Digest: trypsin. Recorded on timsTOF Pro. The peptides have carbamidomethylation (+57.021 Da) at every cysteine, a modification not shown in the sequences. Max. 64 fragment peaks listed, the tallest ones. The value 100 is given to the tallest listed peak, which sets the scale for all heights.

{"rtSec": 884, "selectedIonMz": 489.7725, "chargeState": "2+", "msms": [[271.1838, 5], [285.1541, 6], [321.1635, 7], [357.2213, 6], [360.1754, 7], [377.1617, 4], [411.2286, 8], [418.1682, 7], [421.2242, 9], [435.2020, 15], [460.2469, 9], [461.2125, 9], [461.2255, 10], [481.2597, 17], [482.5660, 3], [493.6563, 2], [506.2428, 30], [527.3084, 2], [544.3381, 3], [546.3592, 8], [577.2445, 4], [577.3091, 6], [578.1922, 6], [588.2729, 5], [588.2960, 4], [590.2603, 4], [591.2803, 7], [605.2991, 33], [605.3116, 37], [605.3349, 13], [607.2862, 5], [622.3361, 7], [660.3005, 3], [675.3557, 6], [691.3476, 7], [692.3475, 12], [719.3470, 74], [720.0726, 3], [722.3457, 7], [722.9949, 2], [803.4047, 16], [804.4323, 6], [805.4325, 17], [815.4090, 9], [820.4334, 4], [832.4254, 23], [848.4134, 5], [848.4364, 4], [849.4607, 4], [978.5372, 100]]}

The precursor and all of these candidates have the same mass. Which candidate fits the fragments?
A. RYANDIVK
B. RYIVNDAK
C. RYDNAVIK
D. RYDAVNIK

D, that is, RYDAVNIK. Matched ions (b and y): 1 for A, 1 for B, 5 for C and 7 for D.

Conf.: almost certain
Ion assignments: 285.15 -> int. AVN | 360.18 -> b6++ | 418.17 -> b3-NH3 | 435.20 -> b3 | 481.26 -> prec-NH3++ | 506.24 -> b4 | 527.31 -> y5-NH3 | 544.34 -> y5 | 577.31 -> a5 | 588.27 -> b5-NH3 | 605.30 -> b5 | 691.35 -> a6 | 719.35 -> b6 | 804.43 -> y7-H2O | 815.41 -> b7-NH3 | 832.43 -> b7 | 978.54 -> prec